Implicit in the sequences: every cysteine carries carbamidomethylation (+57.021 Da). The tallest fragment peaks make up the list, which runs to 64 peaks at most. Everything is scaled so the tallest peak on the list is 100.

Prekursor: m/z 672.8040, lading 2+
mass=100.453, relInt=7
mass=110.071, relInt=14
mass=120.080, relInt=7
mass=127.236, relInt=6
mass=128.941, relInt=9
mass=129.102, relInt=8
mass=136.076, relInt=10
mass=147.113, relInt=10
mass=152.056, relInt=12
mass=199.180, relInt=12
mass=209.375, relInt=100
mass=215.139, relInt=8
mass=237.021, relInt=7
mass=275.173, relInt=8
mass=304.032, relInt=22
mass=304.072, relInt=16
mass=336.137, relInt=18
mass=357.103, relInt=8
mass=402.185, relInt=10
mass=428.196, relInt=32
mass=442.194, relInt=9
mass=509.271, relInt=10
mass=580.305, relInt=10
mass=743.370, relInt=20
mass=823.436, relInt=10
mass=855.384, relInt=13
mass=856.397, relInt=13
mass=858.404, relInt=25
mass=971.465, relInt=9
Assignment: SGDNLDYASFQK, confident
Modified residues: none
Formula: C58H85N15O22
Intensity explained: 28%
Bonds covered: 7 of 11
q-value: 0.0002
Organism: Toxoplasma gondii
Observed mass: 1343.593 Da
Assigned peaks: 120.080 [imm F] | 129.102 [y1-H2O] | 136.076 [imm Y] | 147.113 [y1] | 275.173 [y2] | 357.103 [b4-NH3] | 509.271 [y4] | 580.305 [y5] | 743.370 [y6] | 858.404 [y7] | 971.465 [y8]

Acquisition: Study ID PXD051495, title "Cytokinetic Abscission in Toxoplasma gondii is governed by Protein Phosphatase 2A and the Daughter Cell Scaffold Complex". Species: Toxoplasma gondii. The study characterizes a predicted protein phosphatase 2A complex (PP2A-2) and Daughter Cell Scaffold proteins needed for cytokinetic abscission in Toxoplasma gondii tachyzoites. Co-immunoprecipitation of epitope-tagged PP2A-A2 (myc) and PP2A-C2 (Ty) from conditional knockdown strains, with the parental DiCre strain as control, was analysed by mass spectrometry to find interacting partners, in one biological replicate; the soluble input fraction was also analysed. Digestion: trypsin. Spectra from Q Exactive HF.